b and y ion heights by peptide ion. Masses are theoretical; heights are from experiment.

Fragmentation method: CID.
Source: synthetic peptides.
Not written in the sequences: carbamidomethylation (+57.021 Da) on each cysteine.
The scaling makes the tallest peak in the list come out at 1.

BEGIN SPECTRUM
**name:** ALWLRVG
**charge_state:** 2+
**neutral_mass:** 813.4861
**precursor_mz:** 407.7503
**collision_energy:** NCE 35
175.108	0.030 [y2+]
185.128	0.255 [b2+]
315.690	0.617 [y5++]
320.700	0.019 [b5++]
331.209	0.101 [y3+]
370.234	0.146 [b6++]
371.208	0.169 [b3+]
372.232	0.107 [y6++]
444.293	0.254 [y4+]
484.292	0.059 [b4+]
630.372	1.000 [y5+]
640.393	0.085 [b5+]
739.461	0.009 [b6+]
743.456	0.001 [y6+]
END SPECTRUM

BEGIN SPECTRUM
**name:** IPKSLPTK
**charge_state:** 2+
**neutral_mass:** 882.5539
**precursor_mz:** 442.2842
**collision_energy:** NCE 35
147.113	0.018 [y1+]
211.144	0.048 [b2+]
229.652	0.001 [y4++]
248.160	0.006 [y2+]
337.216	0.301 [y6++]
339.239	0.029 [b3+]
345.213	0.049 [y3+]
369.231	0.002 [b7++]
385.742	1.000 [y7++]
426.271	0.011 [b4+]
458.297	0.017 [y4+]
539.355	0.033 [b5+]
545.329	0.141 [y5+]
636.408	0.006 [b6+]
673.424	0.202 [y6+]
737.456	0.048 [b7+]
770.477	0.184 [y7+]
END SPECTRUM

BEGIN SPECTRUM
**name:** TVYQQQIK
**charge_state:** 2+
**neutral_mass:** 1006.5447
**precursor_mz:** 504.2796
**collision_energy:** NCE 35
147.113	0.011 [y1+]
201.123	0.205 [b2+]
260.197	0.019 [y2+]
322.690	0.001 [y5++]
364.187	0.036 [b3+]
388.255	0.027 [y3+]
404.222	0.534 [y6++]
453.756	0.017 [y7++]
492.245	0.024 [b4+]
516.314	0.069 [y4+]
620.304	0.014 [b5+]
644.373	0.116 [y5+]
748.362	0.022 [b6+]
807.436	1.000 [y6+]
861.446	0.082 [b7+]
906.504	0.002 [y7+]
END SPECTRUM

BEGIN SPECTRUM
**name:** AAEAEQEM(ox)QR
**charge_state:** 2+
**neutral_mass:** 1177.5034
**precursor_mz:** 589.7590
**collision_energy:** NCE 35
175.119	0.065 [y1+]
272.124	0.348 [b3+]
303.178	0.319 [y2+]
343.161	0.309 [b4+]
354.161	0.046 [y5++]
418.682	0.023 [y6++]
450.213	0.810 [y3+]
454.201	0.177 [y7++]
472.204	0.402 [b5+]
518.722	0.513 [y8++]
554.240	0.222 [y9++]
579.255	0.772 [y4+]
600.262	0.194 [b6+]
707.314	1.000 [y5+]
729.305	0.385 [b7+]
836.357	0.867 [y6+]
876.340	0.228 [b8+]
907.394	0.744 [y7+]
1004.399	0.162 [b9+]
1036.436	0.094 [y8+]
END SPECTRUM

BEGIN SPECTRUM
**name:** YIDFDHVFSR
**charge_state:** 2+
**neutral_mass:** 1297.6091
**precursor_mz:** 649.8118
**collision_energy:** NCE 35
262.151	0.057 [y2+]
277.155	0.159 [b2+]
323.177	0.048 [y5++]
380.690	0.050 [y6++]
392.182	0.191 [b3+]
396.172	0.012 [b6++]
409.219	0.336 [y3+]
445.706	0.067 [b7++]
454.225	0.119 [y7++]
508.288	0.207 [y4+]
511.738	1.000 [y8++]
519.240	0.117 [b8++]
539.250	0.034 [b4+]
562.756	0.048 [b9++]
568.280	0.315 [y9++]
645.347	0.181 [y5+]
654.277	0.004 [b5+]
760.374	0.310 [y6+]
791.336	0.122 [b6+]
890.404	0.201 [b7+]
907.442	0.291 [y7+]
1022.469	0.947 [y8+]
1037.473	0.113 [b8+]
1124.505	0.043 [b9+]
1135.553	0.038 [y9+]
END SPECTRUM

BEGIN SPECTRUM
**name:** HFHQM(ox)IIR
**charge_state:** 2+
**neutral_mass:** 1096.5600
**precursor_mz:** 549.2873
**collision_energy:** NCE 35
175.119	0.095 [y1+]
285.135	0.796 [b2+]
288.203	0.059 [y2+]
349.147	0.023 [b5++]
401.287	0.049 [y3+]
407.224	0.128 [y6++]
422.194	0.121 [b3+]
462.231	0.068 [b7++]
480.758	0.740 [y7++]
676.381	0.168 [y5+]
697.287	0.049 [b5+]
810.372	0.041 [b6+]
813.440	1.000 [y6+]
923.456	0.138 [b7+]
960.508	0.113 [y7+]
END SPECTRUM

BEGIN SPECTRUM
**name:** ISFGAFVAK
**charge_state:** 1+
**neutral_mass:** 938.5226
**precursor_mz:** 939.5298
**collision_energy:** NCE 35
317.218	0.264 [y3+]
348.192	0.032 [b3+]
405.213	0.047 [b4+]
464.287	0.726 [y4+]
476.250	0.149 [b5+]
535.324	0.193 [y5+]
592.345	0.485 [y6+]
623.319	0.371 [b6+]
722.387	0.568 [b7+]
739.414	1.000 [y7+]
793.424	0.421 [b8+]
826.446	0.368 [y8+]
END SPECTRUM

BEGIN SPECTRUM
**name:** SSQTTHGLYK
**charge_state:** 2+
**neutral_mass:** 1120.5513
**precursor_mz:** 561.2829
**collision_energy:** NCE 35
175.071	0.027 [b2+]
303.130	0.027 [b3+]
309.174	0.008 [y5++]
310.176	0.267 [y2+]
350.156	0.001 [b7++]
404.178	0.102 [b4+]
406.698	0.009 [b8++]
410.222	0.020 [y7++]
423.260	0.070 [y3+]
474.251	0.454 [y8++]
480.282	0.501 [y4+]
488.230	0.025 [b9++]
505.225	0.030 [b5+]
517.767	0.410 [y9++]
617.341	0.467 [y5+]
642.284	0.166 [b6+]
699.306	0.069 [b7+]
718.388	0.561 [y6+]
812.390	0.461 [b8+]
819.436	1.000 [y7+]
947.495	0.193 [y8+]
975.453	0.485 [b9+]
END SPECTRUM

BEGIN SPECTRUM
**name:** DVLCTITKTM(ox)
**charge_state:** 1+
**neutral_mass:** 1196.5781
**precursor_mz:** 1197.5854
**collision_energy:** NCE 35
395.196	0.061 [y3+]
488.217	0.028 [b4+]
496.244	0.167 [y4+]
589.265	0.084 [b5+]
609.328	0.047 [y5+]
702.349	0.145 [b6+]
710.375	0.055 [y6+]
803.397	0.228 [b7+]
870.406	0.096 [y7+]
931.492	0.122 [b8+]
983.490	0.078 [y8+]
1032.539	1.000 [b9+]
1082.558	0.167 [y9+]
END SPECTRUM

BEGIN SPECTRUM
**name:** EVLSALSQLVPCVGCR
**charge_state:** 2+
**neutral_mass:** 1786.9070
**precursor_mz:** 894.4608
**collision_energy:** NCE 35
335.150	0.003 [y2+]
342.202	0.008 [b3+]
392.171	0.036 [y3+]
429.234	0.004 [b4+]
491.239	0.009 [y4+]
500.271	0.012 [b5+]
544.771	0.002 [y9++]
588.287	0.002 [y10++]
613.356	0.013 [b6+]
651.270	0.014 [y5+]
680.347	0.004 [y12++]
700.388	0.019 [b7+]
723.863	0.003 [y13++]
748.323	1.000 [y6+]
780.405	0.008 [y14++]
828.446	0.031 [b8+]
847.391	0.129 [y7+]
941.530	0.106 [b9+]
960.475	0.047 [y8+]
1040.599	0.428 [b10+]
1088.534	0.047 [y9+]
1137.651	0.007 [b11+]
1175.566	0.030 [y10+]
1288.650	0.009 [y11+]
1297.682	0.007 [b12+]
1359.687	0.006 [y12+]
1396.750	0.041 [b13+]
1446.719	0.006 [y13+]
1453.772	0.002 [b14+]
1559.803	0.001 [y14+]
1613.803	0.014 [b15+]
1658.872	0.002 [y15+]
END SPECTRUM